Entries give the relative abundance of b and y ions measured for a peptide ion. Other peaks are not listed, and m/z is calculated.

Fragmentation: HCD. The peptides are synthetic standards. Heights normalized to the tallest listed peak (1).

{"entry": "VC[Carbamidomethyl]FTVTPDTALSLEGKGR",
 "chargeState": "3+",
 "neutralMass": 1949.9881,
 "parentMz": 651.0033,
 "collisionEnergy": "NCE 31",
 "peaks": [[175.119, 0.16, "y1"], [232.140, 0.07, "y2"], [260.106, 0.74, "b2"], [417.257, 0.20, "y4"], [508.222, 0.05, "b4"], [516.296, 0.18, "y10^2+"], [546.299, 0.18, "y5"], [622.336, 1.00, "y12^2+"], [659.383, 0.10, "y6"], [672.859, 0.96, "y13^2+"], [722.394, 0.09, "y14^2+"], [746.416, 0.67, "y7"], [772.918, 0.17, "y15^2+"], [846.452, 0.17, "y16^2+"], [859.500, 0.32, "y8"], [930.537, 0.17, "y9"], [1031.584, 0.21, "y10"], [1243.664, 0.75, "y12"]]}

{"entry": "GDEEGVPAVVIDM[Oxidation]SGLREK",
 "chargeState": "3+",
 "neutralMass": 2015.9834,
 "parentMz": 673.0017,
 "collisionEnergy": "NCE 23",
 "peaks": [[147.113, 0.01, "y1"], [173.056, 0.11, "b2"], [302.098, 0.09, "b3"], [418.718, 0.01, "y7^2+"], [431.141, 0.06, "b4"], [432.257, 0.01, "y3"], [488.162, 0.02, "b5"], [582.308, 0.01, "y10^2+"], [587.231, 0.07, "b6"], [631.842, 0.01, "y11^2+"], [715.887, 1.00, "y13^2+"], [765.421, 0.10, "y14^2+"], [793.932, 0.67, "y15^2+"], [836.429, 0.02, "y7"], [858.453, 0.33, "y16^2+"], [922.975, 0.08, "y17^2+"], [951.456, 0.01, "y8"], [1064.541, 0.01, "y9"], [1163.609, 0.01, "y10"]]}

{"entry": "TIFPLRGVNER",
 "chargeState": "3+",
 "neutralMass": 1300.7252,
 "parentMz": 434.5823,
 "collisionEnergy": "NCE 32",
 "peaks": [[175.119, 0.08, "y1"], [215.139, 0.06, "b2"], [304.162, 0.01, "y2"], [362.207, 0.01, "b3"], [365.701, 0.01, "y6^2+"], [418.204, 0.01, "y3"], [422.243, 0.02, "y7^2+"], [470.770, 0.33, "y8^2+"], [517.273, 0.01, "y4"], [544.304, 1.00, "y9^2+"], [574.294, 0.05, "y5"], [600.846, 0.07, "y10^2+"], [843.480, 0.01, "y7"]]}

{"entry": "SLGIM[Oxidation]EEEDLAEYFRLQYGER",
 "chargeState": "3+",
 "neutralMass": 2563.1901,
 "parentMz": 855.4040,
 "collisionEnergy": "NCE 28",
 "peaks": [[175.119, 0.05, "y1"], [201.123, 0.29, "b2"], [258.145, 0.58, "b3"], [371.229, 0.15, "b4"], [518.264, 0.08, "b5"], [616.315, 0.08, "y9^2+"], [647.307, 0.02, "b6"], [680.836, 0.09, "y10^2+"], [716.354, 0.19, "y11^2+"], [765.389, 0.02, "y6"], [772.896, 0.25, "y12^2+"], [830.410, 0.31, "y13^2+"], [894.931, 0.42, "y14^2+"], [959.453, 0.52, "y15^2+"], [1023.974, 0.69, "y16^2+"], [1097.491, 1.00, "y17^2+"], [1154.034, 0.06, "y18^2+"], [1182.544, 0.53, "y19^2+"]]}

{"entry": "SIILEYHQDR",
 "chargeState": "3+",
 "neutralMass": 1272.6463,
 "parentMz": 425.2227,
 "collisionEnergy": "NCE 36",
 "peaks": [[175.119, 0.78, "y1"], [201.123, 0.36, "b2"], [278.135, 0.67, "y4^2+"], [290.146, 0.18, "y2"], [314.207, 0.02, "b3"], [359.667, 0.39, "y5^2+"], [418.204, 0.72, "y3"], [424.188, 0.10, "y6^2+"], [480.730, 0.22, "y7^2+"], [537.272, 0.04, "y8^2+"], [555.263, 0.86, "y4"], [718.327, 0.97, "y5"], [847.369, 1.00, "y6"], [960.453, 0.36, "y7"]]}